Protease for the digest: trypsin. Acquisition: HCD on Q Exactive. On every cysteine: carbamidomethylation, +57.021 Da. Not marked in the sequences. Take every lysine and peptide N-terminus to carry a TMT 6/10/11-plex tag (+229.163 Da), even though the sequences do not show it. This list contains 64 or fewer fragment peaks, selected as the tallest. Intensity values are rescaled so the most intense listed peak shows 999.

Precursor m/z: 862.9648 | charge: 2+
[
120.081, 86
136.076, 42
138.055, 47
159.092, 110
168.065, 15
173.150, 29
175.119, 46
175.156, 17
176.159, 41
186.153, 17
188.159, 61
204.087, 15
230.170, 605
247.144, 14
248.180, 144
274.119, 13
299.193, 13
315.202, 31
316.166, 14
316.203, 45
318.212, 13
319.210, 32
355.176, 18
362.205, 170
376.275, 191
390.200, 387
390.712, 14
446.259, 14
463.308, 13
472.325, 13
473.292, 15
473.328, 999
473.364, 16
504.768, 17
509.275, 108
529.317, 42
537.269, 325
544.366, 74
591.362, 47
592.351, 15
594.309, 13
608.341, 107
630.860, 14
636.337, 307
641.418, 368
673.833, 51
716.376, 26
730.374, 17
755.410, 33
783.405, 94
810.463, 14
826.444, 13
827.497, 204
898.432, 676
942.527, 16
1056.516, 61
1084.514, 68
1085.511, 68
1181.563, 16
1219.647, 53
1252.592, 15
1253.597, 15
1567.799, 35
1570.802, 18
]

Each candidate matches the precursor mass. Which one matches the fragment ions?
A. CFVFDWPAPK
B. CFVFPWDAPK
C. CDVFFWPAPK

Option A.

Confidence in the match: 99%
Peak identities:
- imm F, 120.081
- imm W, 159.092
- cleaved tag, 230.170
- internal FV, 247.144
- internal WPA, 355.176
- a1, 362.205
- y1, 376.275
- b1, 390.200
- y2, 473.328
- a2, 509.275
- b2, 537.269
- y3, 544.366
- a3, 608.341
- b3, 636.337
- y4, 641.418
- a4, 755.410
- b4, 783.405
- y5-NH3, 810.463
- y5, 827.497
- b5, 898.432
- y6, 942.527
- a6, 1056.516
- b6, 1084.514
- b6 13C, 1085.511
- b7, 1181.563
- b8, 1252.592
- b8 13C, 1253.597